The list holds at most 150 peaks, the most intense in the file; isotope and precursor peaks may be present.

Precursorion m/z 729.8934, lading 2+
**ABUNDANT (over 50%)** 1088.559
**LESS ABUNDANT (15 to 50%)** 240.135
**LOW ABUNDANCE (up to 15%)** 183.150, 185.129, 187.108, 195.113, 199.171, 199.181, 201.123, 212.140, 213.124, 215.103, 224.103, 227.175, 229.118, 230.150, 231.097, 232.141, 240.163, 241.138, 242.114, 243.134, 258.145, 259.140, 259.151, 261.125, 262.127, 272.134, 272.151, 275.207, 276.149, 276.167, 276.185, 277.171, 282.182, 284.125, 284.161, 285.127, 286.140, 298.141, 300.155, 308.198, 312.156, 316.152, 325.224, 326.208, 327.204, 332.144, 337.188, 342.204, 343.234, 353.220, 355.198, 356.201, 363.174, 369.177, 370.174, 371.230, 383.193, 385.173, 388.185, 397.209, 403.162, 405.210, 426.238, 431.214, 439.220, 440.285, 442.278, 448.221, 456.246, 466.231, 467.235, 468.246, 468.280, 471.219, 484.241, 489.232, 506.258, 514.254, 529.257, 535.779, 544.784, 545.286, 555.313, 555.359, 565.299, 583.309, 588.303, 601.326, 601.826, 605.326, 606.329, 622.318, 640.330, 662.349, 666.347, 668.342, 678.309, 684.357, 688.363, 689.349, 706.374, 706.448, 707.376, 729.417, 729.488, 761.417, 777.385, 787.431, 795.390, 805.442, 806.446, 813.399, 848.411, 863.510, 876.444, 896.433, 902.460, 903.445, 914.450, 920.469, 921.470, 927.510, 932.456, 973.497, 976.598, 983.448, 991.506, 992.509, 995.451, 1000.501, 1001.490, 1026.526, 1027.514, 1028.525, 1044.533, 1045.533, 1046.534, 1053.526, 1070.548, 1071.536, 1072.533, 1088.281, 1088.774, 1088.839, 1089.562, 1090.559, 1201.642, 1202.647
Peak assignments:
276.167  y2 +TR
405.210  y3 +E
506.258  y4 +T
605.326  y5 +V
706.374  y6 +T
805.442  y7 +V
920.469  y8 +D
991.506  y9 +A
1088.559  y10 +P
544.784  y10^2+
1201.642  y11 +I
601.326  y11^2+
258.145  b3 +GSL
371.230  b4 +I
468.280  b5 +P
259.140  y2-NH3
388.185  y3-NH3
489.232  y4-NH3
588.303  y5-NH3
688.363  y6-H2O
689.349  y6-NH3
787.431  y7-H2O
902.460  y8-H2O
903.445  y8-NH3
973.497  y9-H2O
1070.548  y10-H2O
1071.536  y10-NH3
535.779  y10-H2O^2+
240.135  b3-H2O
353.220  b4-H2O
230.150  a3
343.234  a4
440.285  a5
187.108  internal-DV-CO
199.181  internal-LI-CO
201.123  internal-SL
215.103  internal-DV
227.175  internal-LI
231.097  internal-TE
282.182  internal-IPA
284.125  internal-PAD
286.140  internal-ADV
298.141  internal-DVT-H2O
316.152  internal-DVT
332.144  internal-TET
383.193  internal-PADV
397.209  internal-IPAD
431.214  internal-TVTE
484.241  internal-PADVT
583.309  internal-PADVTV
241.138  b3-H2O isotope
259.151  b3 isotope
277.171  y2 isotope
285.127  internal-PAD isotope
545.286  y10^2+ isotope
601.826  y11^2+ isotope
606.329  y5 isotope
707.376  y6 isotope
806.446  y7 isotope
921.470  y8 isotope
992.509  y9 isotope
1072.533  y10-NH3 isotope
1089.562  y10 isotope
1090.559  y10 2nd isotope
1202.647  y11 isotope
ID: GSLIPADVTVTETR
Estimated probability: 99%
Lower-ranked matches: none
Modified residues: none; Elemental formula: C62H107N17O23; Monoisotopic mass: 1457.7726 Da; Mass error: -0.2 ppm; Share of listed intensity explained: 89%; Cleavages seen: 10 of 13; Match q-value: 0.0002; Source protein: AcrB/AcrD/AcrF family protein (CT2047, Q8KAV4); Residues: 323-336; Protein's organism: Chlorobaculum tepidum

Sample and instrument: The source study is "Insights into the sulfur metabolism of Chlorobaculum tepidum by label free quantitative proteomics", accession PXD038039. Sample source (organism): Chlorobaculum tepidum TLS. The sample: material: extracellular sulfur globules; time: 40 hours post incubation. Proteins were cut into peptides with trypsin. For these spectra the fragmentation method was HCD.